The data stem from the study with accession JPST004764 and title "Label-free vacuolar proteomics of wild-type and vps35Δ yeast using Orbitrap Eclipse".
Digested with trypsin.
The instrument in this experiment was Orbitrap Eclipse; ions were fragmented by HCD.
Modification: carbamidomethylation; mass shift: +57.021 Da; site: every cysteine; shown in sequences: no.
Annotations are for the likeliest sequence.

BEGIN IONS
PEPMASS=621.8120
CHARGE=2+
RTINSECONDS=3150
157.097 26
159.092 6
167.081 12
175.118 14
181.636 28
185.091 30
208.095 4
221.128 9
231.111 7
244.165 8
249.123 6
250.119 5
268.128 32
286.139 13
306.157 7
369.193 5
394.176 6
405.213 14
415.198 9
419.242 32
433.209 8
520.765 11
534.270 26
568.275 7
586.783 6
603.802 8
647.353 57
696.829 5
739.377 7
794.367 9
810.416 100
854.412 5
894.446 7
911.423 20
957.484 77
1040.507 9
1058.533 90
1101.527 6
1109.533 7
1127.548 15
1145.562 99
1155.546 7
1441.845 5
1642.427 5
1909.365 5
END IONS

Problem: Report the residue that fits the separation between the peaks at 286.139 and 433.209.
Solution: The two peaks differ by 147.070; this matches phenylalanine (F), residue mass 147.068.

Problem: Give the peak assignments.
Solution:
m/z 175.118: y1 +R
m/z 306.157: y2 +M
m/z 419.242: y3 +I
m/z 534.270: y4 +D
m/z 647.353: y5 +L
m/z 810.416: y6 +Y
m/z 957.484: y7 +F
m/z 1058.533: y8 +T
m/z 1145.562: y9 +S
m/z 185.091: b2 +PS
m/z 286.139: b3 +T
m/z 433.209: b4 +F
m/z 520.765: y8-H2O 2+
m/z 1127.548: y9-H2O
m/z 167.081: b2-H2O
m/z 268.128: b3-H2O
m/z 415.198: b4-H2O
m/z 157.097: a2
m/z 405.213: a4
m/z 221.128: internal-TF-CO
m/z 231.111: internal-TF-H2O
m/z 249.123: internal-TF

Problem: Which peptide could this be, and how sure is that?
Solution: PSTFYLDIMR (almost certain)

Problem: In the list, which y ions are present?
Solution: y1, y2, y3, y4, y5, y6, y7, y8 and y9.

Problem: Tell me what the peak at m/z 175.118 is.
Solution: The peak at m/z 175.118 belongs to y1, i.e. the last residue (R), charge 1+.

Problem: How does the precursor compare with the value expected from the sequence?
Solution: Theoretical m/z 621.8130; mass error -1.6 ppm.

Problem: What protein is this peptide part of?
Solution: Delta-aminolevulinic acid dehydratase (HEM2, P05373), residues 264 to 273.